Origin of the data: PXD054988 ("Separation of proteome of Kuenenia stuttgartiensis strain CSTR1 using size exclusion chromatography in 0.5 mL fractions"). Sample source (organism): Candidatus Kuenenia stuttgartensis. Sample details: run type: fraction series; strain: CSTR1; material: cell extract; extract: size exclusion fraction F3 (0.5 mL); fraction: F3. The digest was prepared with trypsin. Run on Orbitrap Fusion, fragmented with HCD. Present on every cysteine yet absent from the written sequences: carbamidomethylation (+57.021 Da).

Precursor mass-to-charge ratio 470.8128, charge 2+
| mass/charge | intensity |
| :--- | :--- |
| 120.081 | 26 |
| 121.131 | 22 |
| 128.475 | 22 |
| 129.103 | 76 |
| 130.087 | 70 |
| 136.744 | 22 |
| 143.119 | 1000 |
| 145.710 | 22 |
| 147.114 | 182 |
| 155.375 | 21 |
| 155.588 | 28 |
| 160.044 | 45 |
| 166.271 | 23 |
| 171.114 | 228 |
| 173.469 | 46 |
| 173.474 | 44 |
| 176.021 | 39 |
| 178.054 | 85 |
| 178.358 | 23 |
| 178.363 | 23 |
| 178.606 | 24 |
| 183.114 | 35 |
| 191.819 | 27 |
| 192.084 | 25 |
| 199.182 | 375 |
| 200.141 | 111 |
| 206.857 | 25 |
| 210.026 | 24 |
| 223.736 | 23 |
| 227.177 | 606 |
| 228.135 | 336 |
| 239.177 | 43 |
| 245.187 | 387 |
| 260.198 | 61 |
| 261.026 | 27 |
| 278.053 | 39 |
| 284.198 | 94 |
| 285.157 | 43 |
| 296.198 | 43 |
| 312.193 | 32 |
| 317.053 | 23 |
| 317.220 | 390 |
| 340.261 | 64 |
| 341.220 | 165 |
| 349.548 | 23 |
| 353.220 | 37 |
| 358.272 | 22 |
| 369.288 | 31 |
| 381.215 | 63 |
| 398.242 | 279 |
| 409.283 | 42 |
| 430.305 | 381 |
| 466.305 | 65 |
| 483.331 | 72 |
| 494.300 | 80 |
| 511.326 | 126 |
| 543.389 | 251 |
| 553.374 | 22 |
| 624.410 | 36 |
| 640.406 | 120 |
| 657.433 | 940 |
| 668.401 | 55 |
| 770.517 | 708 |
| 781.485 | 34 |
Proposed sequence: GLINILGIK
Estimated confidence: almost certain
Modifications: none; Elemental formula: C44H81N11O11; Monoisotopic mass: 939.6117 Da; Cleavages seen: 7 of 8; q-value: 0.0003; Species: Kuenenia stuttgartiensis; Observed mass: 939.611 Da; Order not shown by the fragments: G1-L2
Explained peaks:
129.103  y1-H2O
130.087  y1-NH3
143.119  a2
147.114  y1
171.114  b2
199.182  int(LI-CO)
200.141  int(IN-CO)
227.177  int(LI)
228.135  int(IN)
260.198  y2
284.198  b3
317.220  y3
341.220  int(LIN)
381.215  b4-NH3
398.242  b4
430.305  y4
483.331  a5
494.300  b5-NH3
511.326  b5
543.389  y5
624.410  b6
640.406  y6-NH3
657.433  y6
770.517  y7